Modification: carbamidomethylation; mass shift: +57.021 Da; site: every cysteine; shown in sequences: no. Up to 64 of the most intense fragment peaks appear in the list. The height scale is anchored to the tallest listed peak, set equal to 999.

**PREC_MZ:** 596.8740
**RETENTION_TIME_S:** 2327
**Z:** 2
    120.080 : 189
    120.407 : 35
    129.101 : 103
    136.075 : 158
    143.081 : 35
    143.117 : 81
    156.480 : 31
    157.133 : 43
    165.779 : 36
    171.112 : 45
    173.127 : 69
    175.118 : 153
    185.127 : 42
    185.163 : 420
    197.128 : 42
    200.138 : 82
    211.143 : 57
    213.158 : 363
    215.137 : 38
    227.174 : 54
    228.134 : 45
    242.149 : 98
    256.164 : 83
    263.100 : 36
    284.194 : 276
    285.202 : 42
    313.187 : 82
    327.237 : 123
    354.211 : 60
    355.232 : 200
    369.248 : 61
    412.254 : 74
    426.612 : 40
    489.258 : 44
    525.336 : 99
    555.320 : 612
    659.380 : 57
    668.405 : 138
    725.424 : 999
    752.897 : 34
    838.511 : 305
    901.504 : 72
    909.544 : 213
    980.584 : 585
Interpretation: LVAAIGLPSPVR
Confidence: 99%
Close rivals: n/a
PTMs: none
Elemental formula: C55H97N15O14
Bonds covered: 7 of 11
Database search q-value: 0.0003
Residues the ladder does not order: L1-V2, P8-V11
Assigned peaks: 143.081 (internal AA), 143.117 (internal VA-28), 157.133 (internal AI-28), 171.112 (internal VA), 175.118 (y1), 185.127 (internal AI), 185.163 (a2), 197.128 (internal PV), 211.143 (internal LP), 213.158 (b2), 242.149 (internal VAA), 256.164 (internal AAI), 284.194 (b3), 313.187 (internal AAIG), 327.237 (a4), 354.211 (y3-17), 355.232 (b4), 525.336 (b6), 555.320 (y5), 668.405 (y6), 725.424 (y7), 838.511 (y8), 909.544 (y9), 980.584 (y10)

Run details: enzyme=trypsin. Spectra were acquired by HCD fragmentation; the instrument was Orbitrap Exploris 480.